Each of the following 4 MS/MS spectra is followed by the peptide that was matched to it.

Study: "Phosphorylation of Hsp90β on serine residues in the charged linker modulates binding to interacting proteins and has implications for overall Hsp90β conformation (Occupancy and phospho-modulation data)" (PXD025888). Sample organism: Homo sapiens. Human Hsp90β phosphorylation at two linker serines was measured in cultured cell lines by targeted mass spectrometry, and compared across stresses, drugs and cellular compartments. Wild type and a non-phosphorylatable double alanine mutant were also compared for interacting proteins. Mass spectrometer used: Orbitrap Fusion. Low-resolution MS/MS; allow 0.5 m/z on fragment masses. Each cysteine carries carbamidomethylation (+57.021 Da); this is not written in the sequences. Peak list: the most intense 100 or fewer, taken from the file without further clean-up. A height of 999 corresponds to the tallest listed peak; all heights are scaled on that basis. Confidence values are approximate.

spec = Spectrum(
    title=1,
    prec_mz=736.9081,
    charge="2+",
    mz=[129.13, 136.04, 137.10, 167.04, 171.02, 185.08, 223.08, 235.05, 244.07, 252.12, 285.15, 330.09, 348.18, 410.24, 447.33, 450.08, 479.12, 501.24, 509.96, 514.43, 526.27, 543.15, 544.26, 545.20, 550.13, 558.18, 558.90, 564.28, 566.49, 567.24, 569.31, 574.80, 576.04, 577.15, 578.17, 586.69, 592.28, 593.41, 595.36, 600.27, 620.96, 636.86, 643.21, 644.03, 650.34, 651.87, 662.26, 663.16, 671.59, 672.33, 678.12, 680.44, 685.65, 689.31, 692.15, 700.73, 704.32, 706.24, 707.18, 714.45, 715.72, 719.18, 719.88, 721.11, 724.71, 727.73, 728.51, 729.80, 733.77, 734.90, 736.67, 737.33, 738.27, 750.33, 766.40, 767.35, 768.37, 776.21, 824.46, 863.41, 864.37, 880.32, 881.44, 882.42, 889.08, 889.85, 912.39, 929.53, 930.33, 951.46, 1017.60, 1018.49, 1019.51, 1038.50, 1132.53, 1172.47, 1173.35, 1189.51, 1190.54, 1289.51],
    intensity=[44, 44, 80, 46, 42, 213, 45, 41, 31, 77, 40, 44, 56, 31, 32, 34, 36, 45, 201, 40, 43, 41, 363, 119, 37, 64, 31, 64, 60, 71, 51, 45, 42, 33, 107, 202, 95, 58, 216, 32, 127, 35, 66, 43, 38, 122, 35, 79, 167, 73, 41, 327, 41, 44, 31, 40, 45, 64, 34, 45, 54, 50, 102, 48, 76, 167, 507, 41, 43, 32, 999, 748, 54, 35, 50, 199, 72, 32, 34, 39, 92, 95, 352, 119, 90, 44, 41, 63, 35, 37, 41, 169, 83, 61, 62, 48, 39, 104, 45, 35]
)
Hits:
1. IGIGNHNSK[Label:13C(6)15N(2)]PVYR[Label:13C(6)15N(4)]: 99%
Mass error: +0.1 ppm | Residues the ladder does not order: I1-G2, S8-K9
Peak assignments:
m/z 544.26: y4
m/z 881.44: y7
m/z 680.44: y5 or y12++
m/z 595.36: y10++
m/z 185.08: y1
m/z 509.96: y8++
m/z 767.35: y6
m/z 1018.49: y8
m/z 727.73: precursor-H2O++
m/z 651.87: y11++
m/z 545.20: y4 iso1
m/z 882.42: y7 iso1
m/z 1189.51: y10
m/z 592.28: b6
m/z 1019.51: y8 iso1
m/z 768.37: y6 iso1
m/z 564.28: a6
m/z 706.24: b7
m/z 929.53: b9
m/z 1132.53: y9
m/z 348.18: y2
m/z 167.04: y1-H2O
m/z 1190.54: y10 iso1
m/z 330.09: y2-H2O
m/z 136.04: immonium Y
m/z 689.31: b7-NH3
m/z 526.27: y4-H2O
m/z 171.02: b2
m/z 912.39: b9-NH3
m/z 863.41: y7-H2O
m/z 750.33: y6-NH3
m/z 707.18: b7 iso1
m/z 776.21: b8-NH3
m/z 447.33: y3

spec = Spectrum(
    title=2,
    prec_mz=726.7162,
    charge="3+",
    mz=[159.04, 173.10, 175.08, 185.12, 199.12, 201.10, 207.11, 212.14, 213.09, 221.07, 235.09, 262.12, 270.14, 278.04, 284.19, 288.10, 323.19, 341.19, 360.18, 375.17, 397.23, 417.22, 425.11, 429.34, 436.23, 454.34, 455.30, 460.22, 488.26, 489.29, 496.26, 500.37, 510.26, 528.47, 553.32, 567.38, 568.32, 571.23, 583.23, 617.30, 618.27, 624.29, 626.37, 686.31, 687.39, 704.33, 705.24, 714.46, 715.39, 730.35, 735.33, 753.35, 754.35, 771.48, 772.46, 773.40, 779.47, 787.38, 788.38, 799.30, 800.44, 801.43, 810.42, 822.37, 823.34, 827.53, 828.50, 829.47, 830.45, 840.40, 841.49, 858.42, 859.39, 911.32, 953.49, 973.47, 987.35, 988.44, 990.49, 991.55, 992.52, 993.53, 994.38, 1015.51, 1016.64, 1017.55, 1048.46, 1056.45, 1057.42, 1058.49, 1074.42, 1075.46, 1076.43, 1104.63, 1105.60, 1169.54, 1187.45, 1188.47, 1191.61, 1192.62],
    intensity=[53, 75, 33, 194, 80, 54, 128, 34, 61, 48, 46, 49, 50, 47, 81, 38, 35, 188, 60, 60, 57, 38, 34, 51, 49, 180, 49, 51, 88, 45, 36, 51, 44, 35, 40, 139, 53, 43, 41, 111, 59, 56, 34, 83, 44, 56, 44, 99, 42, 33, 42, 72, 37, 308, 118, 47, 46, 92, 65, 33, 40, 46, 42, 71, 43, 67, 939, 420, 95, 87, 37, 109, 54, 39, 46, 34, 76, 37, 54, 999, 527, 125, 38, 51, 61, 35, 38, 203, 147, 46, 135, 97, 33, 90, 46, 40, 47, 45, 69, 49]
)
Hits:
1. SFK[Label:13C(6)15N(2)]PDFGAESIYGGFLLGVR[Label:13C(6)15N(4)]: 99%
Mass error: -0.4 ppm | Residues the ladder does not order: S1-F2, K3-D5
Peak assignments:
m/z 991.55: y9
m/z 828.50: y8
m/z 992.52: y9 iso1
m/z 829.47: y8 iso1
m/z 771.48: y7
m/z 1056.45: b10-H2O
m/z 185.12: y1
m/z 341.19: y3
m/z 454.34: y4
m/z 1057.42: b10-H2O iso1
m/z 567.38: y5
m/z 1074.42: b10
m/z 207.11: a2
m/z 772.46: y7 iso1
m/z 858.42: b8
m/z 714.46: y6
m/z 1075.46: b10 iso1
m/z 787.38: b7
m/z 1104.63: y10
m/z 840.40: b8-H2O
m/z 284.19: y2
m/z 1191.61: y11
m/z 704.33: b13++
m/z 859.39: b8 iso1
m/z 568.32: y5 iso1
m/z 1192.62: y11 iso1
m/z 455.30: y4 iso1
m/z 1105.60: y10 iso1
m/z 235.09: b2
m/z 715.39: y6 iso1
m/z 583.23: b5
m/z 1169.54: b11-H2O
m/z 323.19: y3-H2O
m/z 730.35: b6

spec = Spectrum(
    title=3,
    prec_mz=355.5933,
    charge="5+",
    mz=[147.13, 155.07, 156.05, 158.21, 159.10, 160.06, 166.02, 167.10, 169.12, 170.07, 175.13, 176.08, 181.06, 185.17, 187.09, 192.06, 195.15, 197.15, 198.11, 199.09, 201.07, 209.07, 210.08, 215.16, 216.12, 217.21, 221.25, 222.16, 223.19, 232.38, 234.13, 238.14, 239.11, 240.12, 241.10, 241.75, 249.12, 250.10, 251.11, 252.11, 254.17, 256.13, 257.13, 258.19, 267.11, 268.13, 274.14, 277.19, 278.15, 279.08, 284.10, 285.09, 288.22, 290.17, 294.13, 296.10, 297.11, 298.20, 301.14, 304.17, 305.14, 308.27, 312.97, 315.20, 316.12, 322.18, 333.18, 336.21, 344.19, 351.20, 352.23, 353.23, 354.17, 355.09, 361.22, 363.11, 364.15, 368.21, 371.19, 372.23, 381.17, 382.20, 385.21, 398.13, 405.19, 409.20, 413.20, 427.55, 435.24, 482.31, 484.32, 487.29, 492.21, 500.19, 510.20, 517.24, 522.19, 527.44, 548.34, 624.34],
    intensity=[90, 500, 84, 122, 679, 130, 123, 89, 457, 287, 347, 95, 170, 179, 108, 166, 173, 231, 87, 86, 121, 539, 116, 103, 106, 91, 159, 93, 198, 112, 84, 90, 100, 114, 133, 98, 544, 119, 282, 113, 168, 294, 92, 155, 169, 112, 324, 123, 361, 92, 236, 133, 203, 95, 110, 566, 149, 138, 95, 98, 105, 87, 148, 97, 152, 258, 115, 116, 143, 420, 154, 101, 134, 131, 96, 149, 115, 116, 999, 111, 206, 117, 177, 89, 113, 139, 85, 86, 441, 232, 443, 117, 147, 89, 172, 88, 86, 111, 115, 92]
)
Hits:
1. SAHLTNPWNEHK[Label:13C(6)15N(2)]PVK[Label:13C(6)15N(2)]: 99%
Mass error: +0.5 ppm | Residues the ladder does not order: S1-H3, N6-P7, W8-H11
Peak assignments:
m/z 159.10: immonium W
m/z 296.10: b3
m/z 155.07: y1
m/z 351.20: y3
m/z 510.20: b5
m/z 254.17: y2
m/z 409.20: b4
m/z 487.29: y4
m/z 527.44: y8++
m/z 624.34: y5 or b6

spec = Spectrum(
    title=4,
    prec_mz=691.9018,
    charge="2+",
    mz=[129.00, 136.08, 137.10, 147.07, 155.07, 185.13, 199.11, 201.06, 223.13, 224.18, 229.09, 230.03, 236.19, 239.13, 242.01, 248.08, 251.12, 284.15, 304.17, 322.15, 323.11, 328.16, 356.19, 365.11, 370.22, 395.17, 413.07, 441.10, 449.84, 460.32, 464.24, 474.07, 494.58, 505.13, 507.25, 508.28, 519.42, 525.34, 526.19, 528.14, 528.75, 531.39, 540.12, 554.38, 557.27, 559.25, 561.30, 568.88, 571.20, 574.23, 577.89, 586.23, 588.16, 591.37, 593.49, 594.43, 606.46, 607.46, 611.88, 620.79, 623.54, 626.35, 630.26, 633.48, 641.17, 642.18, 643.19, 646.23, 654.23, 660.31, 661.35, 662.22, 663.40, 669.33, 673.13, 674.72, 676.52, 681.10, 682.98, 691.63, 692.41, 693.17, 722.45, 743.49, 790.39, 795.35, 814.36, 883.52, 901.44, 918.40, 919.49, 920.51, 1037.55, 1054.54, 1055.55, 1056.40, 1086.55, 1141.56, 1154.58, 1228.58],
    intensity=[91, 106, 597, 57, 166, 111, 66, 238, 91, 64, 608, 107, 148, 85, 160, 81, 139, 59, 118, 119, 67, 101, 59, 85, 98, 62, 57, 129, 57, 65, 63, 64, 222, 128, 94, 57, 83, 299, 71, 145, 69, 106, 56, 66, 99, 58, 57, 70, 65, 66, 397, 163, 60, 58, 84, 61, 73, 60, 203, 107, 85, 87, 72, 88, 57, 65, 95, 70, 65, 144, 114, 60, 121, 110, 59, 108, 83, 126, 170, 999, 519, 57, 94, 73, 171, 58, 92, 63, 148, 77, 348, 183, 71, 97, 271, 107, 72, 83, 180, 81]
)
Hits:
1. VEVK[Label:13C(6)15N(2)]EEK[Label:13C(6)15N(2)]PSVSK[Label:13C(6)15N(2)]: 99%
Mass error: +0.8 ppm | Residues the ladder does not order: V1-E2, P8-V10
Peak assignments:
m/z 229.09: b2
m/z 137.10: y1-H2O
m/z 577.89: y10++
m/z 919.49: y8
m/z 525.34: y5
m/z 1055.55: y9
m/z 201.06: a2
m/z 920.51: y8 iso1
m/z 1154.58: y10
m/z 790.39: y7
m/z 682.98: precursor-H2O++
m/z 155.07: y1
m/z 242.01: y2
m/z 901.44: y8-H2O
m/z 661.35: y6
m/z 1056.40: y9 iso1
m/z 328.16: b3
m/z 507.25: y5-H2O
m/z 1141.56: b10
m/z 1228.58: b11
m/z 1037.55: y9-H2O
m/z 526.19: y5 iso1
m/z 460.32: y8++
m/z 464.24: b4
m/z 662.22: y6 iso1